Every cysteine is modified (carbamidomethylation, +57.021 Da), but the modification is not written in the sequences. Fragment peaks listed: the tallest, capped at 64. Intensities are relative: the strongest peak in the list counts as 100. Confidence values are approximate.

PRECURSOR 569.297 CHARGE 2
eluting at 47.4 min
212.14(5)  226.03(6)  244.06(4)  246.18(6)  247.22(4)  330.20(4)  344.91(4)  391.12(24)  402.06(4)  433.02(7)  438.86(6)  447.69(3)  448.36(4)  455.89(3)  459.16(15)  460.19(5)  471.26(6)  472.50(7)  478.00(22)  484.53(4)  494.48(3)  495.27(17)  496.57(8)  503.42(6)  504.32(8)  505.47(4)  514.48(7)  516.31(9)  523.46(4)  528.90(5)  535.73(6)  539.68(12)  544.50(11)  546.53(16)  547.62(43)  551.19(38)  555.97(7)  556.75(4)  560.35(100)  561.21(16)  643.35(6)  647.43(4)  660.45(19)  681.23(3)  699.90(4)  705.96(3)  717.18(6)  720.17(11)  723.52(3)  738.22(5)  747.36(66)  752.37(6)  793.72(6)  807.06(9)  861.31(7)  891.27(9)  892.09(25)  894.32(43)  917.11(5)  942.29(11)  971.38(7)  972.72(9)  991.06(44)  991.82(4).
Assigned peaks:
246.18 → y_2
402.06 → y_4
459.16 → y_5
660.45 → y_7
747.36 → y_8
894.32 → y_9
504.32 → y_10++
244.06 → b_2
391.12 → b_3
478.00 → b_4
892.09 → b_9
495.27 → y_10-H2O++
226.03 → b_2-H2O
560.35 → prec-H2O++
Top hit: (+43.01)-SLFSSNGGVVK
Probability: 0.85
Modified residues: carbamylation on the N-terminus | Calculated monoisotopic mass: 1136.5826 Da | Explained intensity: 46% | Cleavages seen: 7 of 10 | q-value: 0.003 | Protein: Polypyrimidine tract-binding protein 1 (Ptbp1, P17225) | Location: 496-506 | Taxon: Mus musculus | Measured neutral mass: 1136.579 Da

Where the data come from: Origin (species): Mus musculus. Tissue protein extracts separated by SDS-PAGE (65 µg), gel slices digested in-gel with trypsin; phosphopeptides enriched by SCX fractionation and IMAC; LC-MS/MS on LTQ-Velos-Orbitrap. Experimental condition: run type: fraction series; material: testis; extract: phosphopeptides, SCX-IMAC enrichment; fraction: 3. Protease for the digest: trypsin. Spectra were acquired by CID fragmentation. MS2 resolution: low (0.5 m/z tolerance).